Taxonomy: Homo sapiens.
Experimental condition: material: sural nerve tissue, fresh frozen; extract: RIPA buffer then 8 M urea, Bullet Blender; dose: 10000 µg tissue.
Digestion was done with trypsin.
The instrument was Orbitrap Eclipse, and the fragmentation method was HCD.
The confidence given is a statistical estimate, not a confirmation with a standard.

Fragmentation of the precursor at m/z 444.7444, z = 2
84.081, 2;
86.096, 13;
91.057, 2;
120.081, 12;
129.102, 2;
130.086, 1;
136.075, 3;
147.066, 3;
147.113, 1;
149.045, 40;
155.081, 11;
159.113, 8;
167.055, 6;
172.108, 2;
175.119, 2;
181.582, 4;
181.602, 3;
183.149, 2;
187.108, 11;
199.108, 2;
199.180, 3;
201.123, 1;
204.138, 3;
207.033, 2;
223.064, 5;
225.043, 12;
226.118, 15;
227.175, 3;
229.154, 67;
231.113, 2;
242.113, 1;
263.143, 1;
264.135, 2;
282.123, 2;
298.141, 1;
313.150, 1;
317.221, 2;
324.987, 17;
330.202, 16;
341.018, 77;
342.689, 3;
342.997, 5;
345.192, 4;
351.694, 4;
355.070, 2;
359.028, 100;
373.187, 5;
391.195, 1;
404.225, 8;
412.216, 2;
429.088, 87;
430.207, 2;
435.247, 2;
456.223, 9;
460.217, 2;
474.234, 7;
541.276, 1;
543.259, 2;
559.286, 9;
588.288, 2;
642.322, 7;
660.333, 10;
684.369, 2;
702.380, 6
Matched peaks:
  229.154 y2
  330.202 y3
  702.380 y7
  187.108 b2
  412.216 b5
  559.286 b6
  660.333 b7
  684.369 y7-H2O
  541.276 b6-H2O
  642.322 b7-H2O
  159.113 a2
  226.118 internal-PGA
  242.113 internal-SPG
  313.150 internal-SPGA
  373.187 internal-PGAF
  474.234 internal-PGAFT
  86.096 imm. L/I
  120.081 imm. F
Peptide candidates:
1. VSPGAFTPL	95%
Chemical formula: C42H65N9O12
Bonds covered: 4 of 8
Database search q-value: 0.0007
Precursor neutral mass: 887.474 Da
Peptide ends: one end was not made by the enzyme
Order not shown by the fragments: V1-S2, P3-A5, P8-L9